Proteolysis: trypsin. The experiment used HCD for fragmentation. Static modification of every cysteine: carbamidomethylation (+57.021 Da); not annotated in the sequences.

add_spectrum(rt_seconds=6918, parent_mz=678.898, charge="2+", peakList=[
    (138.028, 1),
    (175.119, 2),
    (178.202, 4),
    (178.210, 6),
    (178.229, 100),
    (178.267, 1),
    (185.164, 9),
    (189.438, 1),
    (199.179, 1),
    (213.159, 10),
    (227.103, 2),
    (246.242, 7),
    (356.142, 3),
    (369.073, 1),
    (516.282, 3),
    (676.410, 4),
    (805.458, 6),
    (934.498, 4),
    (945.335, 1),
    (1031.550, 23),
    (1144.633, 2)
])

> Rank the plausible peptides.
VLIPEELQFIR
Match confidence: almost certain, 99%

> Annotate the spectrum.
{"y1": 175.119, "y5": 676.410, "y6": 805.458, "y7": 934.498, "y8": 1031.550, "y8++": 516.282, "y9": 1144.633, "b2": 213.159, "a2": 185.164, "internal PEE": 356.142}

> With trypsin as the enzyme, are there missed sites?
There are none.

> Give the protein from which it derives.
DEAD-box ATP-dependent RNA helicase 51 (RH51, Q9LIH9), residues 438 to 448; it is shared, with other genes numbering 2.